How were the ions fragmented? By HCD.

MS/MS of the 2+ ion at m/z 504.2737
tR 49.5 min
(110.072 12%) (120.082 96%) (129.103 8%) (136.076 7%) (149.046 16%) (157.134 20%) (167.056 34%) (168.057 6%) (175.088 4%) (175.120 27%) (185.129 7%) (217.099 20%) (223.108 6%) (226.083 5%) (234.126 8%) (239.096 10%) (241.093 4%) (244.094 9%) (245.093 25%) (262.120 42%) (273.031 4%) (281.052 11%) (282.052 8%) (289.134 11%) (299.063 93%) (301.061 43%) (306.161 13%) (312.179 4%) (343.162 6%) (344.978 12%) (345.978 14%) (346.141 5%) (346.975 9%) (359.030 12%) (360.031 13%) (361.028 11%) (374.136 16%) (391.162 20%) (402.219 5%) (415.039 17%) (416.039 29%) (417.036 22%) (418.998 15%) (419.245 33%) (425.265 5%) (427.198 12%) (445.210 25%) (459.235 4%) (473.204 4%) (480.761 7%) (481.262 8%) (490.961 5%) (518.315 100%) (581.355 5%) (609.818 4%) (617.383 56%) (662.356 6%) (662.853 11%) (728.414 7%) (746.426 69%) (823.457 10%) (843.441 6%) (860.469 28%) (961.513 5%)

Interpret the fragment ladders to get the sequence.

With a charge of 2+, the precursor at m/z 504.2737 amounts to 1006.533 Da as a neutral molecule.

y ladder (C-terminus first), start = water + proton (19.018):
y1 175.120: +156.102 = R
y2 306.161: +131.041 = M
y3 419.245: +113.084 = L/I
y4 518.315: +99.070 = V
y5 617.383: +99.068 = V
y6 746.426: +129.043 = E
y7 860.469: +114.043 = N
End of the y ladder to MH+: 147.07 = F

b fragments, read from the N-terminus, starting with one proton (1.007):
b2 262.120: +261.113 = a gap, perhaps F + N
b3 391.162: +129.042 = E

The matched sequence, FNEVVIMR, has a theoretical mass of 1006.527 Da. Telling L from I takes more than these masses.

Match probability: 0.99
Identified fragments:
mz,ion
120.08,imm(F)
175.12,y1
226.08,internal-NE-18
234.13,a2
244.09,internal-NE
245.09,b2-17
262.12,b2
289.13,y2-17
306.16,y2
343.16,internal-NEV
374.14,b3-17
391.16,b3
402.22,y3-17
419.25,y3
473.20,b4-17
518.32,y4
617.38,y5
728.41,y6-18
746.43,y6
843.44,y7-17
860.47,y7